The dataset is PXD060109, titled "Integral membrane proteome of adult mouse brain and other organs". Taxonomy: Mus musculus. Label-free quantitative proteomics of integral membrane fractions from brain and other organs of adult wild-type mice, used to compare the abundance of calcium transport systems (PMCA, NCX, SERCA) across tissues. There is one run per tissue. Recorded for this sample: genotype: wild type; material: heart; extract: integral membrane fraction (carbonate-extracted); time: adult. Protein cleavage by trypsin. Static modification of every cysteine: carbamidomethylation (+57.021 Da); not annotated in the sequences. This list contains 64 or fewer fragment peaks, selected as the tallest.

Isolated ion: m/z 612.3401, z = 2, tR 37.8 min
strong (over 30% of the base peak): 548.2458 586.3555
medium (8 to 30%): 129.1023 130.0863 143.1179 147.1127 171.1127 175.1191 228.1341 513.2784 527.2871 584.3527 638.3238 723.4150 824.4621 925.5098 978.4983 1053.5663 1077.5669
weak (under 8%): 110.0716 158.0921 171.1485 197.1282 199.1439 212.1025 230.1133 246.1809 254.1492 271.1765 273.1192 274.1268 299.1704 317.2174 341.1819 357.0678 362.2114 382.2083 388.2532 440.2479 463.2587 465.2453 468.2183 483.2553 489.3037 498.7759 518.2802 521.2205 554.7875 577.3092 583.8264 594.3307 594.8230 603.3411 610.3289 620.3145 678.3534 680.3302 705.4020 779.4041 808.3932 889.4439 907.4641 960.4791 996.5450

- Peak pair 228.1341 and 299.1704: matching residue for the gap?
  The distance between the peaks is 71.0363, which fits the residue mass of alanine (A), 71.0371.

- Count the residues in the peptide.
  Peptide length = 13 residues.

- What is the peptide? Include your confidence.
  GLGATTHPTAAVK [99%]

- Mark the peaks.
  y1 (147.1127) | y2 (246.1809) | y3 (317.2174) | y4 (388.2532) | y5 (489.3037) | y6 (586.3555) | y7 (723.4150) | y7++ (362.2114) | y8 (824.4621) | y9 (925.5098) | y9++ (463.2587) | y10 (996.5450) | y10++ (498.7759) | y11 (1053.5663) | y11++ (527.2871) | y12++ (583.8264) | b2 (171.1127) | b3 (228.1341) | b4 (299.1704) | b7 (638.3238) | b10 (907.4641) | b11 (978.4983) | b12 (1077.5669) | y1-H2O (129.1023) | y1-NH3 (130.0863) | y7-H2O (705.4020) | y11-H2O++ (518.2802) | b5-H2O (382.2083) | b6-H2O (483.2553) | b7-H2O (620.3145) | b10-H2O (889.4439) | a2 (143.1179) | a4 (271.1765) | a7 (610.3289) | GAT-H2O internal (212.1025) | GAT internal (230.1133) | PTAA internal (341.1819) | PTAAV internal (440.2479) | immonium H (110.0716)

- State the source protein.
  Hexokinase-2 (Hk2, O08528), residues 50 to 62.

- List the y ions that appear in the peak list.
  y1, y2, y3, y4, y5, y6, y7, y8, y9, y10, y11 and y12.